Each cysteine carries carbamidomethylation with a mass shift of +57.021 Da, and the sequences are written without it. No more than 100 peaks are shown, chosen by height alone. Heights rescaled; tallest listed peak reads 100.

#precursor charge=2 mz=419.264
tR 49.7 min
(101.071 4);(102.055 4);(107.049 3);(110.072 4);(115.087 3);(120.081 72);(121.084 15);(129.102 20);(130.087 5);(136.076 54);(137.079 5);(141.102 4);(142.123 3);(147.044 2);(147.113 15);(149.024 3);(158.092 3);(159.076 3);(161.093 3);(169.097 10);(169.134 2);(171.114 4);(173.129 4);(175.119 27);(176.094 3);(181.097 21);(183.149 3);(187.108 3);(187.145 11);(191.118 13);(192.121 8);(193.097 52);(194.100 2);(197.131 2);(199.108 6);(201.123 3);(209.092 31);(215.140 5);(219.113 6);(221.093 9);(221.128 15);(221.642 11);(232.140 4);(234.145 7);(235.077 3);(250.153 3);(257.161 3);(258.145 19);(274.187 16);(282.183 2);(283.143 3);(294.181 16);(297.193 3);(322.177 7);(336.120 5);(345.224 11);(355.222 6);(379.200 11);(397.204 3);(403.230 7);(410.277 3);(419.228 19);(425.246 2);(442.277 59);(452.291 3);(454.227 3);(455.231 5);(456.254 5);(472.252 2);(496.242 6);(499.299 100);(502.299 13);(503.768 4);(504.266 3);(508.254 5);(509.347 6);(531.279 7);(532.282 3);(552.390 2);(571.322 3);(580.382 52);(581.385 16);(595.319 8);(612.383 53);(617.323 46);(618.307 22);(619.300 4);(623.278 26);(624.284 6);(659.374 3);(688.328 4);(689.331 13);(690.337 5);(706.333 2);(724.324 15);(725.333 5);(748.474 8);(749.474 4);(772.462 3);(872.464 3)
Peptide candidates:
* KPAIVAPAA [highly likely]
Mods: none | Molecular formula: C39H68N10O10 | Theoretical neutral mass: 836.5120 Da | Backbone bonds with an ion: 6 of 8 | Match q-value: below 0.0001 | Residues whose order the peaks leave open: K1-A3
Annotated peaks: 161.093 y2; 258.145 y3; 297.193 b3; 410.277 b4; 509.347 b5; 580.382 b6; 748.474 b8; 197.131 b4-17^2; 282.183 b6-17^2; 552.390 a6; 581.385 b6+i; 749.474 b8+i
Looks chimeric with: EPLGPAVR (2+, m/z 419.74): 175.119 y1; 274.187 y2; 345.224 y3; 442.277 y4; 499.299 y5; 612.383 y6

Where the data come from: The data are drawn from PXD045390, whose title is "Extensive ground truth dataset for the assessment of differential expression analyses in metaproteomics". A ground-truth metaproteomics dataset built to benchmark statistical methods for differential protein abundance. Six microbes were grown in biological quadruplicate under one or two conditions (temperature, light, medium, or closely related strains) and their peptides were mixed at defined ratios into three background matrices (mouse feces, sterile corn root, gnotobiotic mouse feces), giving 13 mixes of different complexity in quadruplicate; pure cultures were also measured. Digestion: trypsin. Instrument and fragmentation method: Orbitrap Exploris 480, HCD.